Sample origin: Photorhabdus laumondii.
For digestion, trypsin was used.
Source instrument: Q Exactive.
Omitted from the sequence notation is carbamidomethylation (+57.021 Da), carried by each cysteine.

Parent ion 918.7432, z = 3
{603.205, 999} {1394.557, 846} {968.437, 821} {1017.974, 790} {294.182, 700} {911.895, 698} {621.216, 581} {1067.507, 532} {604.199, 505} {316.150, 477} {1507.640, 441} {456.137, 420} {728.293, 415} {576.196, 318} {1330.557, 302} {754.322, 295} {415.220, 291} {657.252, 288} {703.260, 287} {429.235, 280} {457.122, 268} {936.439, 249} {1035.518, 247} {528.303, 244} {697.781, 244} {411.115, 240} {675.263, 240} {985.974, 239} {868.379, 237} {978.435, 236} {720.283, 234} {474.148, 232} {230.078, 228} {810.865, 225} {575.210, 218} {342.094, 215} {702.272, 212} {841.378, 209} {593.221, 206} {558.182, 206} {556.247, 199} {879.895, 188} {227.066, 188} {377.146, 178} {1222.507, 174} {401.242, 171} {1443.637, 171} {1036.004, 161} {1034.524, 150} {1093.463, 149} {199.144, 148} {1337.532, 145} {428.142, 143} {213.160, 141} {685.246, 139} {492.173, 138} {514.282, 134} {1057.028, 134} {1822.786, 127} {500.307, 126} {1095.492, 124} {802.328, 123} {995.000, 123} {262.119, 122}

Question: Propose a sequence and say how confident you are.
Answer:
- EDDNFVVLSDILGDEDHLGDM(ox)DFK 0.99

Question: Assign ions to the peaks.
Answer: {"199.144": "int(VV)", "213.160": "int(VL)", "227.066": "b2-H2O", "230.078": "int(DN)", "262.119": "int(NF)", "294.182": "y2", "316.150": "int(LSD)", "342.094": "b3-H2O", "377.146": "int(DNF)", "415.220": "int(VLSD)", "429.235": "int(LSDI)", "456.137": "b4-H2O", "457.122": "b4-NH3", "474.148": "b4", "492.173": "int(DDNF)", "556.247": "y4", "593.221": "a5", "603.205": "b5-H2O", "604.199": "b5-H2O 13C", "621.216": "b5", "697.781": "y12++", "702.272": "b6-H2O", "703.260": "b6-NH3", "720.283": "b6", "728.293": "y6", "754.322": "y13++", "802.328": "b7-NH3", "810.865": "y14++", "841.378": "y7", "868.379": "y15++", "879.895": "y16-CH4SO++", "911.895": "y16++", "936.439": "y17-CH4SO++", "968.437": "y17++", "978.435": "y8", "985.974": "y18-CH4SO++", "1017.974": "y18++", "1035.518": "y19-CH4SO++", "1036.004": "y19-CH4SO++ 13C", "1067.507": "y19++", "1093.463": "y9", "1222.507": "y10", "1330.557": "y12-CH4SO", "1337.532": "y11", "1394.557": "y12", "1443.637": "y13-CH4SO", "1507.640": "y13", "1822.786": "y16"}

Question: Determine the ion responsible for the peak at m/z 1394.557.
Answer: At m/z 1394.557: y12, corresponding to the last 12 residues (GDEDHLGDMDFK), charge 1+.

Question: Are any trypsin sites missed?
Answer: Missed cleavages: none.